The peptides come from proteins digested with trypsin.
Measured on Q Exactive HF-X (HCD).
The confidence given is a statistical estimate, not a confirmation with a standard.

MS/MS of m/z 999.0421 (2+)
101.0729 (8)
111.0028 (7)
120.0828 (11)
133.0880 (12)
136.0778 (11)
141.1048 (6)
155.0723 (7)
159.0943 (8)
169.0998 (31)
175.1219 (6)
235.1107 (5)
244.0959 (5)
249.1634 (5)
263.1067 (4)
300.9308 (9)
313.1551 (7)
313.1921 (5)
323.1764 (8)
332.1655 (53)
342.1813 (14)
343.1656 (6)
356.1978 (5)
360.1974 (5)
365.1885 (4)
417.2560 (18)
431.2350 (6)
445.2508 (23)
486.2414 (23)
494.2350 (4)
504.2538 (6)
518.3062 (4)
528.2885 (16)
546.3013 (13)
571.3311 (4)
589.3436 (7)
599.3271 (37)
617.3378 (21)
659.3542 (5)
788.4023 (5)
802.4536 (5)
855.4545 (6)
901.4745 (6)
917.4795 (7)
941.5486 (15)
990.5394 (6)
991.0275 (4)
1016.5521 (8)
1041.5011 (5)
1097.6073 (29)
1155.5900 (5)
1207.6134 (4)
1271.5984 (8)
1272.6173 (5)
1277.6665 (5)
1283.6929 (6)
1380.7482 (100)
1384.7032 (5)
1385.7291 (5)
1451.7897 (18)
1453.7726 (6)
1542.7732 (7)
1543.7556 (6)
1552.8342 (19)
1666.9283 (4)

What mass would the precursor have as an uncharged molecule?
1996.070 Da, from (m/z − 1.00728) × 2.

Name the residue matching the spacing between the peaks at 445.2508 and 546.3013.
The two peaks differ by 101.0505; this matches threonine (T), residue mass 101.0477.

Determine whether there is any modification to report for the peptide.
No modification to report.

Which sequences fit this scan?
PAYLTAPWPVLEQELNR
P(correct): 0.99

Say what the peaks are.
{"y11": 1380.7482, "b3": 332.1655, "b6-H2O": 599.3271, "b2": 169.0998, "y9": 1097.6073, "b4": 445.2508, "b6": 617.3378, "y13": 1552.8342, "y12": 1451.7897, "a4": 417.2560, "b5-H2O": 528.2885, "b5": 546.3013, "immonium Y": 136.0778, "immonium Q": 101.0729, "immonium W": 159.0943, "a6": 589.3436, "y10": 1283.6929, "a2": 141.1048, "y1": 175.1219, "y5": 659.3542, "y6": 788.4023, "internal AY": 235.1107, "a5": 518.3062}